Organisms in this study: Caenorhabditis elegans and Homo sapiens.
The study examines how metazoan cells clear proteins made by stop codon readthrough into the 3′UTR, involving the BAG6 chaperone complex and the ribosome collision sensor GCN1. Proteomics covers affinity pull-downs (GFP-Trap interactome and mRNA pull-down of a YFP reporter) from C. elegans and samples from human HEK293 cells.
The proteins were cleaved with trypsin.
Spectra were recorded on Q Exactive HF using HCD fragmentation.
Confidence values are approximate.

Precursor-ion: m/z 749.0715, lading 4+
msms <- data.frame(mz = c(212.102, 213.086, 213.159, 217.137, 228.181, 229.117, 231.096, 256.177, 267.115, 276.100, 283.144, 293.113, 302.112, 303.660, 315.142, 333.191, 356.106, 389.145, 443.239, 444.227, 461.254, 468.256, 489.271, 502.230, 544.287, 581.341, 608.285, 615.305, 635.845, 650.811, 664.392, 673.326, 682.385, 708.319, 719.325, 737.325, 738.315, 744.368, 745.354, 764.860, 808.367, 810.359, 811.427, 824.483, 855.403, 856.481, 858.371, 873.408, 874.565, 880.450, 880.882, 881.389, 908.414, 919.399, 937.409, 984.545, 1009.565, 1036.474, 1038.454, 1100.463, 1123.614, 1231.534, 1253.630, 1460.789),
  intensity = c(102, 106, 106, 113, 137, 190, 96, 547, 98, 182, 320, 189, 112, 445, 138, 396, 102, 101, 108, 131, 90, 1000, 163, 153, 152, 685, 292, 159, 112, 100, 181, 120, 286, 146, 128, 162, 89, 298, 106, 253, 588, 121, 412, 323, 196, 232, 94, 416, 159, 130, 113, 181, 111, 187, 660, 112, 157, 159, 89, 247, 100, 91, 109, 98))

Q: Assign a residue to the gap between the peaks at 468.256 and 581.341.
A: The match is leucine or isoleucine (L/I): gap 113.085, residue mass 113.084.

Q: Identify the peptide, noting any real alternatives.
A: RVPDITECKEEDIMCMYEAEM[+15.9949]QWK [99%]

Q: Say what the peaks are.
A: y2+ at 333.191, y3+ at 461.254, y4+ at 608.285, y5+ at 737.325, y6+ at 808.367, y7+ at 937.409, y8+ at 1100.463, b2+ at 256.177, b4+ at 468.256, b5+ at 581.341, b6+ at 682.385, b7+ at 811.427, b11++ at 650.811, b12++ at 708.319, b13++ at 764.860, y3-H2O+ at 443.239, y3-NH3+ at 444.227, y4-CH4SO+ at 544.287, y5-CH4SO+ at 673.326, y5-H2O+ at 719.325, y6-CH4SO+ at 744.368, y7-CH4SO+ at 873.408, y7-H2O+ at 919.399, y8-CH4SO+ at 1036.474, a2+ at 228.181, internal-PD at 213.086, internal-DI at 229.117, internal-TE at 231.096, internal-M[+15.9949]Q at 276.100, internal-YE at 293.113, internal-QW at 315.142

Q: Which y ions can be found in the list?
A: y2, y3, y4, y5, y6, y7 and y8.

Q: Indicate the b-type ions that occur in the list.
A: b2, b4, b5, b6, b7, b11, b12 and b13.

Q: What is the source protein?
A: NADH dehydrogenase [ubiquinone] 1 beta subcomplex subunit 10 (NDUFB10, O96000, Homo sapiens), residues 64 to 87.

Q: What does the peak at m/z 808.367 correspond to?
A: Assignment for m/z 808.367: y6+, i.e. the last 6 residues (AEMQWK), charge 1+.